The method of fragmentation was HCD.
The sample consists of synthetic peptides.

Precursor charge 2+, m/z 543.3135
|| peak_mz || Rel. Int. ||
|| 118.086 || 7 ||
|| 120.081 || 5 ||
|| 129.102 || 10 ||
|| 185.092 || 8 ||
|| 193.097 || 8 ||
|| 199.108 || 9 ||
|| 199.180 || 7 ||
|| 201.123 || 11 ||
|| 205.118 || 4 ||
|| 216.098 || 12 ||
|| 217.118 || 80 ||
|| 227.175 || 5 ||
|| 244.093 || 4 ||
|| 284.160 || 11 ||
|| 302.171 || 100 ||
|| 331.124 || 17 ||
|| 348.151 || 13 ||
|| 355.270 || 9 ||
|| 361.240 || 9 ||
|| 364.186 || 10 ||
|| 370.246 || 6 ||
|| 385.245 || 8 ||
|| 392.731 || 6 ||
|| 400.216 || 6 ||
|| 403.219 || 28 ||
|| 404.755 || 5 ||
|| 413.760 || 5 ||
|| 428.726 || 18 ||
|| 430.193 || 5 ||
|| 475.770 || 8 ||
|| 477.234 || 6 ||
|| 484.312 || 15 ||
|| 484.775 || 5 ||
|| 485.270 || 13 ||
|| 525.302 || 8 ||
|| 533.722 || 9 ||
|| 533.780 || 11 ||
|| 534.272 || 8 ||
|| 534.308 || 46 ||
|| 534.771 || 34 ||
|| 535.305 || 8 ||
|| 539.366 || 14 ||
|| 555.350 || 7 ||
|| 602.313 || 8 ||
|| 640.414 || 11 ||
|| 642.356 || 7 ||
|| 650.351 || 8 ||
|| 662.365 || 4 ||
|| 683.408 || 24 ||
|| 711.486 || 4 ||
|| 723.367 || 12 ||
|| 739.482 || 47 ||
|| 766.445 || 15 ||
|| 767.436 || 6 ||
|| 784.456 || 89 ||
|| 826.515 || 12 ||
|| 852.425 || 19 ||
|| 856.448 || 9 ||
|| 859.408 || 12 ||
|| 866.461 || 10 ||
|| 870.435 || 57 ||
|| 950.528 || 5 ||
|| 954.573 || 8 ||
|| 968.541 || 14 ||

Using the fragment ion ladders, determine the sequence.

Given a precursor m/z of 543.3135 and a charge of 2+, the neutral mass equals 1084.612 Da.

y ions read from the C-terminal end; the starting point is water plus a proton (19.018):
y1 118.086: +99.068 = V
y2 205.118: +87.032 = S
y3 302.171: +97.053 = P
y4 403.219: +101.048 = T
y6 602.313: +199.094 = a gap that fits A + Q (order open)
Between the last y ion and the whole peptide (MH+): 483.31 = a gap, not read here

b series read N-terminus first; origin at a proton (1.007):
b(n) 355.270: +354.263 = a gap, not read here
b(n) 484.312: +129.042 = E
b(n) 555.350: +71.038 = A
b(n) 683.408: +128.058 = Q
b(n) 784.456: +101.048 = T
b(n) 968.541: +184.085 = a gap that fits P + S (order open)
Spacing between the final b ion and MH+ minus water: 99.07 = V

From these steps alone: <gap 354.263>EAQTPSV.

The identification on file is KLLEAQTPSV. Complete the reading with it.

KLL accounts for the 354.263 gap (calc. 354.263).
Whole peptide: calculated 1084.613 Da, measured 1084.612.

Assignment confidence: near certain, 99%
Marked peaks: 302.171 is y3 | 784.456 is b7 | 534.308 is parent-H2O²⁺ | 403.219 is y4 | 683.408 is b6 | 484.312 is b4 | 766.445 is b7-H2O | 968.541 is b9 | 284.160 is y3-H2O | 355.270 is b3 | 199.108 is internal TP | 185.092 is internal PS | 475.770 is b9-H2O²⁺ | 602.313 is y6 | 118.086 is y1 | 555.350 is b5 | 199.180 is internal LL-CO | 767.436 is b7-NH3 | 392.731 is b7²⁺ | 950.528 is b9-H2O | 484.775 is b9²⁺ | 430.193 is internal EAQT | 227.175 is internal LL | 205.118 is y2